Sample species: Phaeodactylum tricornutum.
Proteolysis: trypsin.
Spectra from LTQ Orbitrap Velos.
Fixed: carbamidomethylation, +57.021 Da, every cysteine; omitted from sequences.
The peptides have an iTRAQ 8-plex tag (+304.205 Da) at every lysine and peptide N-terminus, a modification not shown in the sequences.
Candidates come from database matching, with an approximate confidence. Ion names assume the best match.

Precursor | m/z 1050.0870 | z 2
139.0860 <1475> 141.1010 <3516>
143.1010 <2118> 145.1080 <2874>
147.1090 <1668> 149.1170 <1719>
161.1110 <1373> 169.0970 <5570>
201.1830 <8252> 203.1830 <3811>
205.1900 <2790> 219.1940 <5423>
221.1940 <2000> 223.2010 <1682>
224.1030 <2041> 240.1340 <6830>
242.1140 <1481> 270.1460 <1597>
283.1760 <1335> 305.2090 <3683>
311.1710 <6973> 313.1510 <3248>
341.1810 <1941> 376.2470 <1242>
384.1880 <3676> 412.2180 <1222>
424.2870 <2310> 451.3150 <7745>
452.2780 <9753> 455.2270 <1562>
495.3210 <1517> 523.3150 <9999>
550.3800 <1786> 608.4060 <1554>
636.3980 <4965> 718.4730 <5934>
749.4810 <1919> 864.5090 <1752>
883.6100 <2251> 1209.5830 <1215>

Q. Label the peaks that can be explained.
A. 451.32 is y1+ +K, 550.38 is y2+ +V, 718.47 is y4+ +PA, 452.28 is b1+ +F, 523.32 is b2+ +A, 636.40 is b3+ +I, 749.48 is b4+ +L, 864.51 is b5+ +D, 1209.58 is b8+ +DDD, 424.29 is a1+, 495.32 is a2+, 608.41 is a3+, 240.13 is internal-APA, 341.18 is internal-TAPA, 305.21 is intact tag

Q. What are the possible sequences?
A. {"FAILDDDDTAPAVK": "90%"}

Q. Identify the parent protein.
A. Uncharacterized protein (PTTT1_LOCUS16995, A0A8J9TAK6), residues 5 to 18.

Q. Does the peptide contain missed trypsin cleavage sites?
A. None were missed.